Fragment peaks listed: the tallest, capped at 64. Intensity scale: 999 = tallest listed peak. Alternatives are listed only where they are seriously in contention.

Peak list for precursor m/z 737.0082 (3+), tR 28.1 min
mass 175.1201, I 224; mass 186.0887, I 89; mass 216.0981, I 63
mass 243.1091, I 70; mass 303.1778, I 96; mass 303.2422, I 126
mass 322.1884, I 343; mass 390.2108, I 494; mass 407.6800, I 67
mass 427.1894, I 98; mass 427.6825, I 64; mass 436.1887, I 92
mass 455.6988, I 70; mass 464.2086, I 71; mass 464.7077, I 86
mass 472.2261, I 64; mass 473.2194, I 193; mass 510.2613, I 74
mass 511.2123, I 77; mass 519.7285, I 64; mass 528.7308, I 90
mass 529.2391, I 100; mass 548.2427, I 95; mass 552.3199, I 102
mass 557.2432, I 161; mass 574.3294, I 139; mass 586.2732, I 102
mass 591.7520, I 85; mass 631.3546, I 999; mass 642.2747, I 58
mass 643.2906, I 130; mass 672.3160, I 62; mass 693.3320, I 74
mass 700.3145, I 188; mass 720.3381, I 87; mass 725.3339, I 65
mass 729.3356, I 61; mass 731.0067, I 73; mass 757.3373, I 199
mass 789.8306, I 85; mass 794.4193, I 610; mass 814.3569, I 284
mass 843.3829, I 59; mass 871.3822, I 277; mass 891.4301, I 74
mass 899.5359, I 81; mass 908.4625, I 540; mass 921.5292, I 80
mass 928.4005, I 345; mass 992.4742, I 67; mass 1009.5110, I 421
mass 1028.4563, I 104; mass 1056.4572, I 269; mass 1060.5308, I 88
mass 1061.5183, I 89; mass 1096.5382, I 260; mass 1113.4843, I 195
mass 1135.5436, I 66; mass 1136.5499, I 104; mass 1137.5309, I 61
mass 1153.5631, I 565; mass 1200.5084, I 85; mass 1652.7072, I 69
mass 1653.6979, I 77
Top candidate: GNRGSGGGGGGGGQGSTNYGK[Propionyl]SQR
Estimated probability: 90%
PTMs: propionylation on K21
Molecular formula: C85H137N35O35
Precursor mass error: +0.5 ppm
Explained intensity: 81%
Bonds covered: 18 of 23
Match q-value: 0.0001
Protein: Isoform 3 of Heterogeneous nuclear ribonucleoprotein A/B (HNRNPAB, Q99729-3)
Precursor neutral mass: 2208.003 Da
Peaks accounted for: [(175.1201, "y1"), (303.1778, "y2"), (390.2108, "y3"), (574.3294, "y4"), (631.3546, "y5"), (794.4193, "y6"), (908.4625, "y7"), (1009.5110, "y8"), (1096.5382, "y9"), (1153.5631, "y10"), (472.2261, "b5"), (586.2732, "b7"), (643.2906, "b8"), (700.3145, "b9"), (757.3373, "b10"), (814.3569, "b11"), (407.6800, "b11(2+)"), (871.3822, "b12"), (436.1887, "b12(2+)"), (928.4005, "b13"), (464.7077, "b13(2+)"), (1056.4572, "b14"), (528.7308, "b14(2+)"), (1113.4843, "b15"), (557.2432, "b15(2+)"), (1200.5084, "b16"), (789.8306, "b19(2+)"), (891.4301, "y7-NH3"), (992.4742, "y8-NH3"), (1135.5436, "y10-H2O"), (1136.5499, "y10-NH3"), (427.1894, "b12-H2O(2+)"), (427.6825, "b12-NH3(2+)"), (455.6988, "b13-H2O(2+)"), (519.7285, "b14-H2O(2+)"), (548.2427, "b15-H2O(2+)"), (591.7520, "b16-H2O(2+)"), (642.2747, "b17-H2O(2+)"), (672.3160, "a9"), (729.3356, "a10"), (843.3829, "a12"), (731.0067, "parent-H2O(3+)"), (186.0887, "internal-GQ"), (216.0981, "internal-TN"), (243.1091, "internal-GGQ")]

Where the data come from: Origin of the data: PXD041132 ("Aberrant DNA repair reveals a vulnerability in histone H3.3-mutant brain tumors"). The biological material was derived from Homo sapiens. Conditions of this sample: strain: U2OS; material: cells (histone gel bands from total extract). The proteins underwent trypsin digestion. Mass spectrometer Q Exactive HF, fragmentation HCD.